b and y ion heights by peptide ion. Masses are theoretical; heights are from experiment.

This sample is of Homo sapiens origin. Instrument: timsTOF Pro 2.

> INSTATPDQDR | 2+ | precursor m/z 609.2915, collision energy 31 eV
228.13	30	b_2
315.17	17	b_3
418.20	42	y_3
487.25	27	b_5
533.23	28	y_4
588.30	15	b_6
630.28	100	y_5
731.33	35	y_6
802.37	41	y_7
903.42	12	y_8
990.45	61	y_9
1104.49	12	y_10

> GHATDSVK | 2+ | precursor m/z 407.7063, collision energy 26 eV
195.09	31	b_2
266.12	100	b_3
333.21	48	y_3
367.17	55	b_4
448.24	24	y_4
482.20	39	b_5
549.29	70	y_5
569.23	28	b_6
620.33	65	y_6
668.30	27	b_7

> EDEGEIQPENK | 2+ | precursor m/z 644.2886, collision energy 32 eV
261.16	27	y_2
374.12	43	b_3
431.14	59	b_4
487.25	96	y_4
560.18	49	b_5
615.31	100	y_5
673.27	9	b_6
728.39	55	y_6
801.33	27	b_7
857.44	24	y_7
914.46	39	y_8
1043.50	20	y_9

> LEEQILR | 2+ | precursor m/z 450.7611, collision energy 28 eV
243.13	45	b_2
288.20	27	y_2
372.18	27	b_3
401.29	32	y_3
529.35	66	y_4
658.39	100	y_5
787.43	100	y_6

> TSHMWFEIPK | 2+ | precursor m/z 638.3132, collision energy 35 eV
244.17	100	y_2
326.15	72	b_3
357.25	43	y_3
457.19	61	b_4
486.29	29	y_4
633.36	40	y_5
643.27	44	b_5
790.33	20	b_6
819.44	29	y_6
919.38	41	b_7
950.48	24	y_7
1032.46	37	b_8

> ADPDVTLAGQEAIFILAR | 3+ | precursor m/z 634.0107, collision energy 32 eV
359.24	100	y_3
472.32	45	y_4
498.22	78	b_5
599.27	77	b_6
619.39	33	y_5
732.48	35	y_6
803.51	17	y_7
932.56	17	y_8
1097.51	67	b_11